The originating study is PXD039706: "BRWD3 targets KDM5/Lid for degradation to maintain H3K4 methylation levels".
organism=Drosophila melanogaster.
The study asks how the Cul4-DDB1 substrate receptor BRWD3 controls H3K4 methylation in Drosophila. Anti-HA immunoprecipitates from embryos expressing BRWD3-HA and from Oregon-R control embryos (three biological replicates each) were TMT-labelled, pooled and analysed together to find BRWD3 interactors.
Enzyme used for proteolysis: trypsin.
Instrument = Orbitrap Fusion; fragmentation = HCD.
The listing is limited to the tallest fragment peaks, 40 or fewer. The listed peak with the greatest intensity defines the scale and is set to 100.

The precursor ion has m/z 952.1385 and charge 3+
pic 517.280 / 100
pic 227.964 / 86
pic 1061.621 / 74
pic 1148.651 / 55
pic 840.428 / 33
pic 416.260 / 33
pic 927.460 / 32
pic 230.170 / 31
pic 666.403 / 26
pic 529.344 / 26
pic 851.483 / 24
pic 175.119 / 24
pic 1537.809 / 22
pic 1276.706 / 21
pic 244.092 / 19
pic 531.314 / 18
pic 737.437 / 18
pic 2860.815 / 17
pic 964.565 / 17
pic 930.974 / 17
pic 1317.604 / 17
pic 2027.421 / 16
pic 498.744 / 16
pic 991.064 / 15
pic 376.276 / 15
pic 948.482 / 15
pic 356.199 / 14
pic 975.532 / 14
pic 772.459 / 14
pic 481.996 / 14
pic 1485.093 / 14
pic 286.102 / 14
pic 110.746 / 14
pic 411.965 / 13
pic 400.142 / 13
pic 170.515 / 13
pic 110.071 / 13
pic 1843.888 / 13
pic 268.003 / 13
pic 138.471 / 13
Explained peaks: 110.071 imm(H), 175.119 y1, 230.170 tag ion, 416.260 y3, 517.280 b3, 529.344 y4, 531.314 y9²⁺, 666.403 y5, 737.437 y6, 840.428 b6, 851.483 y7, 927.460 b7, 964.565 y8, 1061.621 y9, 1148.651 y10, 1276.706 y11, 1317.604 b11, 1537.809 y14
ID: [+229.1629]-EGTPPESSSSESSSQSPLNAHLLQR
Estimated probability: 99%
Modified residues: a TMT 6/10/11-plex tag on the N-terminus
Chemical formula: C115[13C]4H193N34[15N]O46
Error: -0.2 ppm
Cleavages seen: 14 of 24
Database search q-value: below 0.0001
From protein: Protein outspread (osp, Q27421)
Residues: 987-1011
Taxon: Drosophila melanogaster
Measured neutral mass: 2853.394 Da